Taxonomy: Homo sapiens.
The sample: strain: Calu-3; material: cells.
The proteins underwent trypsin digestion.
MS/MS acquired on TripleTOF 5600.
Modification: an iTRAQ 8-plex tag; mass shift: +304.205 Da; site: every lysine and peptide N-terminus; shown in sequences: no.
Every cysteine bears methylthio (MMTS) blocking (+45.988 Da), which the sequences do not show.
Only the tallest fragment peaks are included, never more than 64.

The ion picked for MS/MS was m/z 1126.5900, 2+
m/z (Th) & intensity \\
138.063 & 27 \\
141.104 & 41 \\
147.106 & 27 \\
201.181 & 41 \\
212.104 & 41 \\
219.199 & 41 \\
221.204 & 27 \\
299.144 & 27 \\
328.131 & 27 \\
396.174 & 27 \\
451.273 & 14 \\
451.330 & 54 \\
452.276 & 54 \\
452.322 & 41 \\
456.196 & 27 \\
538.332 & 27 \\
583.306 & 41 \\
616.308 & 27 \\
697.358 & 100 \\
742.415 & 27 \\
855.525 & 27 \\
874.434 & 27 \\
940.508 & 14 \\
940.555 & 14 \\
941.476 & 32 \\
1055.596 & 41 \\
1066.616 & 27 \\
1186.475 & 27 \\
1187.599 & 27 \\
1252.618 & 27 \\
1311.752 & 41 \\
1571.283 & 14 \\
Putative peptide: FMNPFNMPNLYQK
Reliability: 90%
PTMs: only the fixed ones; Formula: C90[13C]14H158N24[15N]2O25S2; Calculated monoisotopic mass: 2251.1743 Da; Share of listed intensity explained: 20%; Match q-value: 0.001; Taxon: Homo sapiens
Assignments: 1066.616 y6; 452.276 b1; 697.358 b3; 941.476 b5